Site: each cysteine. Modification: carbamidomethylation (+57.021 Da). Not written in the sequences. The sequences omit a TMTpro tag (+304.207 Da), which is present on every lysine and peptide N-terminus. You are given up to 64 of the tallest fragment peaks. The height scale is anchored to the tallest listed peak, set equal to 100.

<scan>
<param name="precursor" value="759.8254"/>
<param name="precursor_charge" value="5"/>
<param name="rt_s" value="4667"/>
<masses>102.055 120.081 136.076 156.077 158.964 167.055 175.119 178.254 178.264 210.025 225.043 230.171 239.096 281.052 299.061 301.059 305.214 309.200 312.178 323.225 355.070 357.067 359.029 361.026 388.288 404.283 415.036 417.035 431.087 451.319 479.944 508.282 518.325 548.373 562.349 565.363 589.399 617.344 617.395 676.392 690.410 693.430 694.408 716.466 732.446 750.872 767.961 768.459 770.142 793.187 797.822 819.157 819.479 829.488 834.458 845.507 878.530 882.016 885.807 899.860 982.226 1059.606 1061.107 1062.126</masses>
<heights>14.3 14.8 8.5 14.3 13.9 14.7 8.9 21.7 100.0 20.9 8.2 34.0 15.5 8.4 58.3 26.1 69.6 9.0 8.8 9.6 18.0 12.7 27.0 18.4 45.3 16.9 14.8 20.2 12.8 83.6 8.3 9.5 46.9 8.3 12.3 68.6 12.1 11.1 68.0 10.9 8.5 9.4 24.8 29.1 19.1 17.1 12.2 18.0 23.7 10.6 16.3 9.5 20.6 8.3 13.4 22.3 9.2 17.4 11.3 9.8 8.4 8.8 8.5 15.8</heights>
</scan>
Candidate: VNVVEQEKIDKLMIEM(+15.99)DGTENK
Match probability: 60%
Close rivals: VNVVEQEKIDKLM(+15.99)IEMDGTENK (40%)
Neutral mass: 3794.091 Da
Fragment annotation, assuming the first: 451.319 [y1]; 565.363 [y2]; 694.408 [y3]; 404.283 [b1]; 518.325 [b2]; 617.395 [b3]; 716.466 [b4]; 845.507 [b5]; 767.961 [b8^2]; 882.016 [b10^2]; 732.446 [b11^3]; 770.142 [b12^3]; 676.392 [y3-H2O]; 834.458 [y5-H2O]; 589.399 [a3]; 690.410 [internal-QEK]; 102.055 [immonium E]; 305.214 [intact tag]; 768.459 [b8^2+i]

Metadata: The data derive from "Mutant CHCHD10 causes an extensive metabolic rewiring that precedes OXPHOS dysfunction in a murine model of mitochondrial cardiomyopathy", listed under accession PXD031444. The biological source of the sample is Mus musculus. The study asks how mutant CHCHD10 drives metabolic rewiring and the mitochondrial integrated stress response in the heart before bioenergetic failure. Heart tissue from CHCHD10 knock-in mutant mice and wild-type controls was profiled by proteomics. Recorded for this sample: material: heart. The protein sample was treated with trypsin for digestion. The mass spectrometer used was Orbitrap Fusion Lumos, with HCD as the fragmentation method.